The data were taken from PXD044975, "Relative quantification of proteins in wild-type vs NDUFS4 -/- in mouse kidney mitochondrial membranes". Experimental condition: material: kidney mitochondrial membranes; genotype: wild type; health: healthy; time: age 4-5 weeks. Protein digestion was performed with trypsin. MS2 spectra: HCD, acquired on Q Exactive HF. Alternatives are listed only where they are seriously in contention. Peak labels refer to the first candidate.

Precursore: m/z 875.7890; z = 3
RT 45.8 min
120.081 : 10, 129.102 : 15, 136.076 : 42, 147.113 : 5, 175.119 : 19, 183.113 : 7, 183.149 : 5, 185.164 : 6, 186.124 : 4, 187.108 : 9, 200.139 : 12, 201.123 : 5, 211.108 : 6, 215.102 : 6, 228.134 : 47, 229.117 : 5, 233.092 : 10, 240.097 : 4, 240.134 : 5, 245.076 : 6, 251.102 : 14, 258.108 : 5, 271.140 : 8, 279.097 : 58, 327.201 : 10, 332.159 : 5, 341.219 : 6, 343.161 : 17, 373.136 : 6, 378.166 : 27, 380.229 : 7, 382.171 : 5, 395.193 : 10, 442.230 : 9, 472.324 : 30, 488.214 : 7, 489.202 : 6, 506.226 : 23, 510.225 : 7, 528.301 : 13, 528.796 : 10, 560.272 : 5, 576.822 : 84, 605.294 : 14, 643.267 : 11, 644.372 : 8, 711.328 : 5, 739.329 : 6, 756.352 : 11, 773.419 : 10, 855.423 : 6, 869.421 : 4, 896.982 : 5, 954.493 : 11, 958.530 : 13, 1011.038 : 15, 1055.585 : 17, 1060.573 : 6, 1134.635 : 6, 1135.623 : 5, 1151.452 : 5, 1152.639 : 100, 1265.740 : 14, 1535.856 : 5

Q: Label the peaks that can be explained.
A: 175.119 y1 +R | 472.324 y4 +IAI | 644.372 y6 +GD | 773.419 y7 +E | 958.530 y9 +GK | 1055.585 y10 +P | 528.301 y10^2 | 1152.639 y11 +P | 576.822 y11^2 | 1535.856 y15 | 896.982 y17^2 +EQ | 954.493 y18^2 +D | 1011.038 y19^2 +I | 1060.573 y20^2 +V | 279.097 b2 +YD | 378.166 b3 +V | 506.226 b4 +Q | 605.294 b5 +V | 1134.635 y11-H2O | 488.214 b4-H2O | 489.202 b4-NH3 | 251.102 a2 | 186.124 int. GK | 187.108 int. DV-CO | 200.139 int. VQ-CO | 201.123 int. ID-CO | 215.102 int. DV | 228.134 int. VQ | 229.117 int. ID | 240.097 int. EQ-H2O | 245.076 int. DE | 258.108 int. EQ | 271.140 int. GNV | 327.201 int. VQV | 341.219 int. QVI | 343.161 int. DVQ | 373.136 int. DEQ | 380.229 int. PPGK | 442.230 int. DVQV | 136.076 imm Y

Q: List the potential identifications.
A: YDVQVIDEQGNVLPPGKEGDIAIR (very high, 99%)

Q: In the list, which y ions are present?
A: y1, y4, y6, y7, y9, y10, y11, y15, y17, y18, y19 and y20.